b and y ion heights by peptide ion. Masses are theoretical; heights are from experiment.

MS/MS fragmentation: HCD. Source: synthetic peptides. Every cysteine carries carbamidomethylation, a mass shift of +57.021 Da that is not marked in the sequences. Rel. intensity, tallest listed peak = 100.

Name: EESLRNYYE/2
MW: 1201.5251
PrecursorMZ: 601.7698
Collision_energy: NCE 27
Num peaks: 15
148.060 77 y1
259.092 22 b2
311.124 83 y2
346.124 4 b3
446.712 19 b7 2+
474.187 3 y3
528.243 6 b8 2+
615.310 7 b5
729.353 17 b6
744.331 26 y5
857.415 20 y6
892.416 100 b7
944.447 94 y7
1055.479 46 b8
1073.490 4 y8

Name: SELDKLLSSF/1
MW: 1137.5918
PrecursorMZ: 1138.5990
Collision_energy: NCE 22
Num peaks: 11
217.082 2 b2
330.166 2 b3
445.193 10 b4
573.288 18 b5
686.372 56 b6
694.413 9 y6
799.456 100 b7
809.440 6 y7
886.488 59 b8
922.524 7 y8
973.520 57 b9

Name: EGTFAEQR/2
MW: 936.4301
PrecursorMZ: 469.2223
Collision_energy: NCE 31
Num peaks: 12
175.119 17 y1
187.071 6 b2
252.132 1 y4 2+
288.119 4 b3
303.178 30 y2
325.666 8 y5 2+
376.190 2 y6 2+
432.220 52 y3
503.257 100 y4
650.326 41 y5
751.373 10 y6
808.395 7 y7

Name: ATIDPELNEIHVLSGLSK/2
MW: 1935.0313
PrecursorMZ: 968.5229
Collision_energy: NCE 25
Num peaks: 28
173.092 5 b2
234.145 4 y2
401.203 10 b4
404.250 3 y4
491.282 7 y5
604.366 8 y6
627.298 2 b6
703.435 4 y7
740.383 5 b7
768.425 100 y14 2+
825.938 27 y15 2+
840.494 10 y8
854.425 4 b8
882.481 11 y16 2+
933.004 2 y17 2+
953.578 6 y9
983.468 3 b9
1082.620 5 y10
1096.552 2 b10
1196.663 11 y11
1233.611 3 b11
1309.747 6 y12
1332.679 6 b12
1438.790 2 y13
1445.763 4 b13
1535.843 19 y14
1650.870 5 y15
1702.901 2 b16

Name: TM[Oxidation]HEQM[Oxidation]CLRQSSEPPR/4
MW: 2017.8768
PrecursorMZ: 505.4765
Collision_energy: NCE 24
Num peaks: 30
175.119 6 y1
185.116 20 y3 2+
272.172 9 y2
322.129 7 b5 2+
369.224 100 y3
386.149 4 b3
395.647 7 b6 2+
449.858 6 b10 3+
459.552 4 y11 3+
475.662 2 b7 2+
478.749 11 y8 2+
478.869 13 b11 3+
498.267 20 y4
507.880 7 b12 3+
515.192 2 b4
532.204 2 b8 2+
535.291 15 y9 2+
550.894 15 b13 3+
585.299 6 y5
590.939 13 y14 3+
610.254 4 b9 2+
615.306 31 y10 2+
639.950 15 y15 3+
643.250 6 b5
672.331 4 y6
674.284 7 b10 2+
688.824 15 y11 2+
717.800 17 b11 2+
761.316 19 b12 2+
825.837 15 b13 2+

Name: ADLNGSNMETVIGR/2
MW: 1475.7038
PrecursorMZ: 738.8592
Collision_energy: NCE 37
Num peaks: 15
175.119 30 y1
187.071 24 b2
232.140 81 y2
300.155 9 b3
345.224 48 y3
444.293 26 y4
471.220 4 b5
545.341 64 y5
674.383 56 y6
805.424 50 y7
919.467 54 y8
1006.499 37 y9
1063.520 100 y10
1177.563 62 y11
1290.647 4 y12